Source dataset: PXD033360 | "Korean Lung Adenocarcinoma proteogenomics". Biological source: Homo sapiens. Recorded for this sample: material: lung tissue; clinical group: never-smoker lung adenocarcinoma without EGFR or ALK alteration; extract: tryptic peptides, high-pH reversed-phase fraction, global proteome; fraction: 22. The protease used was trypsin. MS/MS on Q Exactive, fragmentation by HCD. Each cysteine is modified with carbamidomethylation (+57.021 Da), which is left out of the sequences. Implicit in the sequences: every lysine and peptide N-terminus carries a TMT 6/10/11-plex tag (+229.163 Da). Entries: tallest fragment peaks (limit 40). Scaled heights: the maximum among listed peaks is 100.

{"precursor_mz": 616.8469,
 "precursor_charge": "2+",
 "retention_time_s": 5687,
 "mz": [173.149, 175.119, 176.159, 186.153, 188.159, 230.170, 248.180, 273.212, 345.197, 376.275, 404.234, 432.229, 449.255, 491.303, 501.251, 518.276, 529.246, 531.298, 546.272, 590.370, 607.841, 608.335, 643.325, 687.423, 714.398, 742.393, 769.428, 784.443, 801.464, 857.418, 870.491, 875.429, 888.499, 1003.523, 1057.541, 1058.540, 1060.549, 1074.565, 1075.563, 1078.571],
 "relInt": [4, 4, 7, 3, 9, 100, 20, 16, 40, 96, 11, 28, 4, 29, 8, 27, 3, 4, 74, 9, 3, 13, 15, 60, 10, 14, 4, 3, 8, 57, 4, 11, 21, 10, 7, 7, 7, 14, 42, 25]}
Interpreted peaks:
230.17: cleaved tag
345.20: b1
376.28: y1
404.23: a2
432.23: b2
491.30: y2
518.28: a3
529.25: b3-NH3
546.27: b3
590.37: y3
607.84: p-H2O²⁺
608.34: p-NH3²⁺
643.33: b4
687.42: y4
714.40: a5
742.39: b5
784.44: y5-NH3
801.46: y5
857.42: b6
870.49: y6-H2O
888.50: y6
First choice: DSNPVDK
ID confidence: 99%
PTMs: only the fixed ones; Theoretical neutral mass: 1231.6814 Da; Matched intensity: 75%; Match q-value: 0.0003